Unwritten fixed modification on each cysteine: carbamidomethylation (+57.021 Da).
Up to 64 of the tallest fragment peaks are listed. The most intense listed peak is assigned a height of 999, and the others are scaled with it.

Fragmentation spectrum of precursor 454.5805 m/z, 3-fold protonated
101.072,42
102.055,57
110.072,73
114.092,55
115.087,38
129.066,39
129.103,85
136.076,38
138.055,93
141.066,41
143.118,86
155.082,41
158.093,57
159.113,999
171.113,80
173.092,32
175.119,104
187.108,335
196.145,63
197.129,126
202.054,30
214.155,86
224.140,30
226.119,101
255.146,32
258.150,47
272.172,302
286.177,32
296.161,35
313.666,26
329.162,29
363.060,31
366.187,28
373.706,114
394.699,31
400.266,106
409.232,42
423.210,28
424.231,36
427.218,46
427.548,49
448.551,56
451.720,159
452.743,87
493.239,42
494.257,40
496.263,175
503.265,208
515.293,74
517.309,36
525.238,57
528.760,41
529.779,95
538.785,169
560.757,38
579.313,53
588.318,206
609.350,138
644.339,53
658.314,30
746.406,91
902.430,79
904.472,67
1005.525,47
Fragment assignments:
175.119  y1
272.172  y2
409.232  y3
496.263  y4
609.350  y5
746.406  y6
373.706  y6^2
424.231  y7^2
904.472  y8
452.743  y8^2
1005.525  y9
503.265  y9^2
538.785  y10^2
588.318  y11^2
187.108  b2
286.177  b3
158.093  y1-NH3
255.146  y2-NH3
494.257  y9-H2O^2
529.779  y10-H2O^2
579.313  y11-H2O^2
159.113  a2
143.118  int. VA-CO
155.082  int. AT-H2O
171.113  int. VA
173.092  int. AT
110.072  H immonium
Putative peptide: SVVATGTHLSHPR (prob. 99%)
PTMs: none; Molecular formula: C58H96N20O18; Error: -1.1 ppm; Measured neutral mass: 1360.720 Da; Residues whose order the peaks leave open: S1-V2
Probably mixed in: QLAM[+15.9949]GGGSEDKPR (3+, m/z 454.55): y3 400.266, y4 515.293, y5 644.339, y9 902.430

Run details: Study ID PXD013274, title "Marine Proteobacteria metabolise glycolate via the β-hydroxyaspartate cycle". The sample comes from Paracoccus denitrificans PD1222. Conditions of this sample: strain: PD1222; material: cells; time: mid-exponential phase; extract: SDS lysate, tryptic peptides (SP3). The peptides come from proteins digested with trypsin. Acquired on Q Exactive.